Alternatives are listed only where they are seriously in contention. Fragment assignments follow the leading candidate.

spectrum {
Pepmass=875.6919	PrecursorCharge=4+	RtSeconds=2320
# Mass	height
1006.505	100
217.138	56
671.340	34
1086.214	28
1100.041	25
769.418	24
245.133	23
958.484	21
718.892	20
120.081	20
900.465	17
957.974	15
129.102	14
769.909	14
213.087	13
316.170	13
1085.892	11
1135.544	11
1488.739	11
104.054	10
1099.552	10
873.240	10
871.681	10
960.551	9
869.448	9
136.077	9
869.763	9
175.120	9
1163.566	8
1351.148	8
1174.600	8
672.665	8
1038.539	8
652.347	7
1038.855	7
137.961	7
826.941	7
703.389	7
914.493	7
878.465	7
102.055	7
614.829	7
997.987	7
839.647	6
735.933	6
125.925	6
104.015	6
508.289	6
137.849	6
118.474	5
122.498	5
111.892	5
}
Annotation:
102.055  imm E
104.054  imm M
120.081  imm F
175.120  y_1
213.087  internal-PD
217.138  a_2
245.133  b_2
316.170  b_3
508.289  internal-EHIK
671.340  y_18^3
703.389  y_7
718.892  y_13^2
769.418  y_14^2
826.941  y_15^2
900.465  y_16^2
957.974  y_17^2
958.484  y_17^2+i
997.987  y_18-NH3^2
1006.505  y_18^2
1085.892  y_31^3
1099.552  y_20^2
1163.566  y_22^2
1488.739  b_15
Best match: MIAAGEKVINFGAGEPDFDTPEHIKEAAMAAIR, probability 90%
Modifications: none
Molecular formula: C154H243N41O48S2
Calculated monoisotopic mass: 3498.7276 Da
Matched intensity: 62%
Backbone bonds with an ion: 12 of 32
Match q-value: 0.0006
Protein: Aminotransferase (SAMN02745219_00479, A0A1M6BQT0)
Measured neutral mass: 3498.738 Da

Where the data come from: The sample was prepared from Desulfofundulus sp. TPOSR. Conditions of this sample: strain: TPOSR (DSM 110707); genome: GCF_011393055.1; material: cells; treatment: lactate (20 mM) as electron donor; time: mid-exponential phase. Cleavage enzyme: trypsin. Fragmentation: HCD; instrument: Orbitrap Exploris 480.